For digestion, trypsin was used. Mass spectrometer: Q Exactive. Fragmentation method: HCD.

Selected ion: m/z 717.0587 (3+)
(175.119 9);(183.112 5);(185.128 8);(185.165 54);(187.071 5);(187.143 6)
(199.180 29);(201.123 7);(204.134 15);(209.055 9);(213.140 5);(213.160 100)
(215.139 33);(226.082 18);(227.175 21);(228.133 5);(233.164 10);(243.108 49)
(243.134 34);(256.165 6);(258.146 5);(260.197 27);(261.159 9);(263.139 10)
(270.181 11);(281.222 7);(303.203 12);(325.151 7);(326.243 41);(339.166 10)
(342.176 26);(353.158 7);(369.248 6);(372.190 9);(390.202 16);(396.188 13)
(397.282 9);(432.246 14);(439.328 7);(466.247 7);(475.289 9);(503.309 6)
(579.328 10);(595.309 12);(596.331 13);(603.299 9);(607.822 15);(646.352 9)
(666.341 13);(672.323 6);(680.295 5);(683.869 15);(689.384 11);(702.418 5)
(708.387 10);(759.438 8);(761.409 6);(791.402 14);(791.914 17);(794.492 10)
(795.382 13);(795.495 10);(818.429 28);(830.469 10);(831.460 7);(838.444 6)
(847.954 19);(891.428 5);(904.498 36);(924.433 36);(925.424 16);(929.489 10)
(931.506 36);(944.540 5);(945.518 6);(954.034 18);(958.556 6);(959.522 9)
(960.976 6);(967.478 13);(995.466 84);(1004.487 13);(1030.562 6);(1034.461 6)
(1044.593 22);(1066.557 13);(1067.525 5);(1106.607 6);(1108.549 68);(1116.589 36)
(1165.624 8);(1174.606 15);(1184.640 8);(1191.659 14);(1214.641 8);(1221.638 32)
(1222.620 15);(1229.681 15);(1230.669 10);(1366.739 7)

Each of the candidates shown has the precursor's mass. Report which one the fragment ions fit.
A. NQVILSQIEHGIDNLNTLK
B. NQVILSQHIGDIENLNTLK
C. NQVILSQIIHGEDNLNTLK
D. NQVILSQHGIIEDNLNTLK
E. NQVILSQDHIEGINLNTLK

The peptide is NQVILSQHIGDIENLNTLK (B). Matched fragment ions of the b and y series: 11 for A, 15 for B, 11 for C, 12 for D and 11 for E.

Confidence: high
Marked peaks:
m/z 260.197: y2
m/z 475.289: y4
m/z 702.418: y6
m/z 831.460: y7
m/z 944.540: y8
m/z 1116.589: y10
m/z 1229.681: y11
m/z 1366.739: y12
m/z 683.869: y12++
m/z 791.402: y14++
m/z 847.954: y15++
m/z 904.498: y16++
m/z 954.034: y17++
m/z 243.108: b2
m/z 342.176: b3
m/z 945.518: y17-NH3++
m/z 226.082: b2-NH3
m/z 325.151: b3-NH3
m/z 353.158: internal-SQH
Probable co-eluting peptide: VLILAEEAYEVGK, 2+, precursor 717.40. Ions: y2 204.134, b2 213.160, y3 303.203, b3 326.243, y4 432.246, b4 439.328, y5 595.309, y6 666.341, y8 924.433, y9 995.466, y10 1108.549, y11 1221.638, b11 1230.669